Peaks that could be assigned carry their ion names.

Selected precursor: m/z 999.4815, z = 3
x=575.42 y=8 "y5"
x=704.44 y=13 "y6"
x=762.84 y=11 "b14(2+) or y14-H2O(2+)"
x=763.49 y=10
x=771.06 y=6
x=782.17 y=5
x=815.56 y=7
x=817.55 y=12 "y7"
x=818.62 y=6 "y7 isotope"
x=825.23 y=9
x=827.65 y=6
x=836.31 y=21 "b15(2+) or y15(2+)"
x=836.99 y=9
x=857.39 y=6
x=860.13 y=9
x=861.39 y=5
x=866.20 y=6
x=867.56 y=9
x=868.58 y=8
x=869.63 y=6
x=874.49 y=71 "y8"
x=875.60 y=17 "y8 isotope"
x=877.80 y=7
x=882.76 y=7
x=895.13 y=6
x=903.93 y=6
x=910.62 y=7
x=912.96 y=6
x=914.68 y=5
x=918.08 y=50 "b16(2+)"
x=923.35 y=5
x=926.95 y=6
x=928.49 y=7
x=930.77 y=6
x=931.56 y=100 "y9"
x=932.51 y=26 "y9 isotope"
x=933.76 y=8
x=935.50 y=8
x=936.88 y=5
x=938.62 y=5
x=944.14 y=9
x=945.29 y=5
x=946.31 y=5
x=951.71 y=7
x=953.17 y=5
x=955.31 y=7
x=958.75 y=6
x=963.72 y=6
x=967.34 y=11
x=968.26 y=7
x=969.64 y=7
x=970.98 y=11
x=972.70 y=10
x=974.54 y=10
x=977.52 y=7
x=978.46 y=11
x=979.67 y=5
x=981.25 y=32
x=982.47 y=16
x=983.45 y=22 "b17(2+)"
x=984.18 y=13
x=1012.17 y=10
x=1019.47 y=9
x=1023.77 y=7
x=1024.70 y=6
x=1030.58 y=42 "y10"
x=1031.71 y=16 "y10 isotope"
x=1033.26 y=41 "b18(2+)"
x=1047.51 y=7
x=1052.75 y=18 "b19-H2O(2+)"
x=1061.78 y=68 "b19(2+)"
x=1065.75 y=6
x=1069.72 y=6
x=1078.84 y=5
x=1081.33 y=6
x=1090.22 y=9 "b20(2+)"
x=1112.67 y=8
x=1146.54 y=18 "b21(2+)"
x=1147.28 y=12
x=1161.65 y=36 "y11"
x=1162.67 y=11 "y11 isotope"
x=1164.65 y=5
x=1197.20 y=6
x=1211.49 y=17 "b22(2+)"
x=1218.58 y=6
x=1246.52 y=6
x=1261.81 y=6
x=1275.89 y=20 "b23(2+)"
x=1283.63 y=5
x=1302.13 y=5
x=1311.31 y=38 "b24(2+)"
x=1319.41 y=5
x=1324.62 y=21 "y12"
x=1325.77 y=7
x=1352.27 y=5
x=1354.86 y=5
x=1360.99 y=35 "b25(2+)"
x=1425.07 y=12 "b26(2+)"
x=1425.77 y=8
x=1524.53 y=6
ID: GIVN(+0.98)GEYDHLPEQAFYMVGGIEEAVEK as its M+1 isotope, probability 0.85; GIVNGEYDHLPEQ(+0.98)AFYMVGGIEEAVEK as its M+1 isotope, probability 0.05
Modifications: deamidation on N4; Calculated monoisotopic mass: 2994.3957 Da; Explained intensity: 58%; Cleavages seen: 12 of 26; Measured neutral mass: 2995.423 Da (M+1 peak)

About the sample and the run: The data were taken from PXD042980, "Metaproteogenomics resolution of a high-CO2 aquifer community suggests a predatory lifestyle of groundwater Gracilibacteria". Filter protein extraction (SDS, sonication, TCA precipitation), SDS-PAGE with ten gel slices per lane, in-gel trypsin digestion; C18 nanoLC (82 min gradient) on LTQ Orbitrap Elite, CID top 20 DDA. Conditions of this sample: organism: groundwater microbial community; material: filtered groundwater biomass; setting: high-CO2 cold-water geyser groundwater; extract: SDS protein extract, in-gel tryptic digest. Protein cleavage by trypsin. Precursors were fragmented using CID; instrument: LTQ Orbitrap Elite. Fragment tolerance: 0.5 m/z.